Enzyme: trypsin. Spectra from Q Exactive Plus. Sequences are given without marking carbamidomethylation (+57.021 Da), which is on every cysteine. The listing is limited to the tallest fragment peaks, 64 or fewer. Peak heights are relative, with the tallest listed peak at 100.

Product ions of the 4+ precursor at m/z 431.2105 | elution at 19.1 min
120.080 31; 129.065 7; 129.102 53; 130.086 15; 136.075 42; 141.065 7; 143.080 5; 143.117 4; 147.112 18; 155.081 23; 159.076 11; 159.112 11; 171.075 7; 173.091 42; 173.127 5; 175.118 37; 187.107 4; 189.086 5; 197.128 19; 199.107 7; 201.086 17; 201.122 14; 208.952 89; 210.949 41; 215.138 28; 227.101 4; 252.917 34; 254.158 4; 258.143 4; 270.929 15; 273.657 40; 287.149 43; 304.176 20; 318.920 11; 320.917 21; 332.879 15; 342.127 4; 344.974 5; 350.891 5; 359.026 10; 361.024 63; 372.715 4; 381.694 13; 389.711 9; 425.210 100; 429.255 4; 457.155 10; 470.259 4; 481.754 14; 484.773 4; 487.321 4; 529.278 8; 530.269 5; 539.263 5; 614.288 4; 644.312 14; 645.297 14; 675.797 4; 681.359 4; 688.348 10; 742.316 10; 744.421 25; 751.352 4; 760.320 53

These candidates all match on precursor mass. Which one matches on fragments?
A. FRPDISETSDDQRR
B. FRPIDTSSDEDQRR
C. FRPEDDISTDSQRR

C fits best.

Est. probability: 0.99
What each peak is: y1 (175.118), y4^2 (273.657), y6^2 (381.694), y7^2 (425.210), y8^2 (481.754), y9^2 (539.263), b2 (304.176), b4 (530.269), b5 (645.297), b6 (760.320), y4-NH3 (529.278), y5-NH3 (644.312), b2-NH3 (287.149), b6-H2O (742.316), internal PED (342.127), internal PEDD (457.155), imm(F) (120.080)